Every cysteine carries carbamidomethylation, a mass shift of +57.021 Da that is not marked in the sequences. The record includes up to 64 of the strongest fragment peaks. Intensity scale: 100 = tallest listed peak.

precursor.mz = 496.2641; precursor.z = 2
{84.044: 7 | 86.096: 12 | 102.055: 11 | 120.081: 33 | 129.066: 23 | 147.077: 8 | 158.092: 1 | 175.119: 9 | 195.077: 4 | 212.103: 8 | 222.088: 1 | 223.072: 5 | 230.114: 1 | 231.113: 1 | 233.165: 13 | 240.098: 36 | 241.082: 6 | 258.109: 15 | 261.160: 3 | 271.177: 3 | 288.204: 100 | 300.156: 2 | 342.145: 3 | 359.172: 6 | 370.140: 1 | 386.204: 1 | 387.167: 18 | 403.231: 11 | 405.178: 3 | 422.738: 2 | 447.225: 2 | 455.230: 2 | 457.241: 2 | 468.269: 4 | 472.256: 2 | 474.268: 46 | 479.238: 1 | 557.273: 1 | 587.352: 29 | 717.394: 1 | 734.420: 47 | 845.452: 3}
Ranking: {"EQFIADIR": "99%"}
Modified residues: none
Elemental formula: C44H70N12O14
Theoretical neutral mass: 990.5134 Da
Bonds covered: 6 of 7
Protein: Urocanate hydratase (hutU, A0A2A6EE48)
Taxon: Prevotella intermedia
Measured neutral mass: 990.514 Da
Fragment ions:
- 288.204: y(2)
- 734.420: y(6)
- 474.268: y(4)
- 240.098: b(2)-18
- 120.081: F immonium
- 587.352: y(5)
- 387.167: b(3)-18
- 258.109: b(2)
- 233.165: FI-28 internal
- 86.096: L/I immonium
- 403.231: y(3)
- 102.055: a(1)
- 175.119: y(1)
- 84.044: E-18 immonium
- 241.082: b(2)-17
- 405.178: b(3)
- 261.160: FI internal
- 271.177: y(2)-17
- 845.452: y(7)-17
- 447.225: FIAD internal
- 422.738: y(7)-18^2
- 457.241: y(4)-17
- 300.156: IAD internal
- 230.114: a(2)
- 717.394: y(6)-17
- 386.204: y(3)-17
- 158.092: y(1)-17

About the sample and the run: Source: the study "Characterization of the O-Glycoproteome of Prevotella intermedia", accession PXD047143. The sample analysed here came from Prevotella intermedia ATCC 25611 = DSM 20706. Experimental condition: strain: ATCC 25611. Protease: trypsin. Analysis was carried out on Orbitrap Fusion Lumos.